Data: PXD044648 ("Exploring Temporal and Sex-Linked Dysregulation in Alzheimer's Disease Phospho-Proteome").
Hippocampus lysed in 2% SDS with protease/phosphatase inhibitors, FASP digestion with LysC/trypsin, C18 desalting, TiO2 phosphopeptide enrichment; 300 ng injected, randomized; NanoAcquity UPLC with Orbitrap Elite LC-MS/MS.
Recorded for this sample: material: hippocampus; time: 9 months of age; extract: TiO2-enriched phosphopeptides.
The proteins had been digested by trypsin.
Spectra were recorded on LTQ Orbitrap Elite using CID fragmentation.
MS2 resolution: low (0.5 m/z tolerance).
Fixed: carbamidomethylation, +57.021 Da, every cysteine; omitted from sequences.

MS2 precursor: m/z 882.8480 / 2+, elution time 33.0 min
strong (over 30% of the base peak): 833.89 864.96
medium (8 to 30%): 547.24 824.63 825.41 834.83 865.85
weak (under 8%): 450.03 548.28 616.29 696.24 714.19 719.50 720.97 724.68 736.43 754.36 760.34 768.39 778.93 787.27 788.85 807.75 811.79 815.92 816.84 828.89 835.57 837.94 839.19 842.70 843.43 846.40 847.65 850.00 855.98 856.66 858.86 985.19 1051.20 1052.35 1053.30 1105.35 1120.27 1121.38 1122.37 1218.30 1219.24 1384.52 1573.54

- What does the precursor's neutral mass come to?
  Subtract 1.00728 from the m/z and multiply the result by 2: 1763.681 Da.

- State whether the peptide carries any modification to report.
  Yes, the peptide is modified: phosphorylation on S10.

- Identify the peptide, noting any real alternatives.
  1) TQSSSCERDS(ph)PSTSR | 98%

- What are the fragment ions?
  [(547.24, "y5"), (548.28, "y5 M+1"), (616.29, "y6-H3PO4"), (714.19, "y6"), (833.89, "p-H3PO4++"), (1051.20, "b9"), (1052.35, "b9 M+1"), (1120.27, "b10-H3PO4"), (1121.38, "b10-H3PO4 M+1"), (1218.30, "b10"), (1219.24, "b10 M+1")]

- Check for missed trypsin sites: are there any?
  Cleavage was missed after R8, for a total of 1.

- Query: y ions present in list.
  y5 and y6.

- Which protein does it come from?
  Peripheral plasma membrane protein CASK (Cask, O70589), residues 573 to 587.

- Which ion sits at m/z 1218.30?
  m/z 1218.30 is due to b10, that is, the first 10 residues (TQSSSCERDS), charge 1+.